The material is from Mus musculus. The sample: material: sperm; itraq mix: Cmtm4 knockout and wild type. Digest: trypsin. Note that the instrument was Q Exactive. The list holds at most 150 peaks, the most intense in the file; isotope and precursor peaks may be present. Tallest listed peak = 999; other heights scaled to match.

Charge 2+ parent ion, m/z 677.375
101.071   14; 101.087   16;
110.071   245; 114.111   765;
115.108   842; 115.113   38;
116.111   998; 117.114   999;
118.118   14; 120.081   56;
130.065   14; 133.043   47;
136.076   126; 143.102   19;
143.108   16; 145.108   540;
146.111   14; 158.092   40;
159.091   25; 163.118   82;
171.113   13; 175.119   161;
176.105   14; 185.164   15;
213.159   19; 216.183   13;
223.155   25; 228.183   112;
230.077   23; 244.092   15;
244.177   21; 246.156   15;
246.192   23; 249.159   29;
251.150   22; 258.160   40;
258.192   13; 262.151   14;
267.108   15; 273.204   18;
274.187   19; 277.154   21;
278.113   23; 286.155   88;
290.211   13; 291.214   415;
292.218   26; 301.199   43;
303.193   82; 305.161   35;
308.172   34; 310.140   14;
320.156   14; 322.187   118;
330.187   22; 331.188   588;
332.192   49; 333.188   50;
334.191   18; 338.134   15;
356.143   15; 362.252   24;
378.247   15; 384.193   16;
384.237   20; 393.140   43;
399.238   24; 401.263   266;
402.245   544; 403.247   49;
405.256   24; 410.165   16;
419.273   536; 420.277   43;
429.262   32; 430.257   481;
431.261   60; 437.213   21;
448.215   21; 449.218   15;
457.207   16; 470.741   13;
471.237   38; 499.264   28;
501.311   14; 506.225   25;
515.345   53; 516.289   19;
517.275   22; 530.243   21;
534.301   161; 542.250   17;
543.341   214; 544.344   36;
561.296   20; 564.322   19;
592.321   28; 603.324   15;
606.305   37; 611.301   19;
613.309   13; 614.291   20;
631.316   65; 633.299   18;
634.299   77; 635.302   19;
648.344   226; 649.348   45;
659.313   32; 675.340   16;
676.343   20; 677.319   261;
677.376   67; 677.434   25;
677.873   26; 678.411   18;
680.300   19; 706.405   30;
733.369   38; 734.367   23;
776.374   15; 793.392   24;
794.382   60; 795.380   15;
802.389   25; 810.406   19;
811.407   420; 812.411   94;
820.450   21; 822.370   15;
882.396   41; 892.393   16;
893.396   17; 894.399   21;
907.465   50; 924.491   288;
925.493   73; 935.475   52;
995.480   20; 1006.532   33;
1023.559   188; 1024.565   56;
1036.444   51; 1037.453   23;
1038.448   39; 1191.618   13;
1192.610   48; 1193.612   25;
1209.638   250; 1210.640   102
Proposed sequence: [iTRAQ4plex]-WVIYNDQK[iTRAQ4plex]
Probability correct: 0.99
Competing matches: none in contention
Formula: C58[13C]6H96N14[15N]2O16 | Theoretical neutral mass: 1352.7332 Da | Intensity explained: 75% | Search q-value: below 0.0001 | From protein: Ubiquitin carboxyl-terminal hydrolase 5 (Usp5, P56399) | Protein positions: 829-836 | Measured neutral mass: 1352.735 Da | Residues the ladder does not order: none
Peak annotations: 101.071 immonium Q, 114.111 reporter ion, 115.108 reporter ion, 115.113 reporter ion, 116.111 reporter ion, 117.114 reporter ion, 118.118 reporter ion+i, 136.076 immonium Y, 145.108 tag ion, 146.111 tag ion+i, 159.091 immonium W, 185.164 int. VI-CO, 213.159 int. VI, 230.077 int. ND, 244.092 int. DQ, 249.159 int. IY-CO, 273.204 y1-H2O, 274.187 y1-NH3, 277.154 int. IY, 278.113 int. YN, 291.214 y1, 292.218 y1+i, 303.193 a1, 331.188 b1, 332.192 b1+i, 393.140 int. YND, 401.263 y2-H2O, 402.245 y2-NH3, 403.247 y2-NH3+i, 419.273 y2, 420.277 y2+i, 430.257 b2, 431.261 b2+i, 506.225 int. IYND, 515.345 a3, 516.289 y3-H2O, 517.275 y3-NH3, 534.301 y3, 543.341 b3, 544.344 b3+i, 631.316 y4-NH3, 648.344 y4, 649.348 y4+i, 677.376 parent²⁺, 677.873 parent²⁺+i, 678.411 a4, 706.405 b4, 793.392 y5-H2O, 794.382 y5-NH3, 795.380 y5-NH3+i, 811.407 y5, 812.411 y5+i, 820.450 b5, 907.465 y6-NH3, 924.491 y6, 925.493 y6+i, 935.475 b6, 1006.532 y7-NH3, 1023.559 y7, 1024.565 y7+i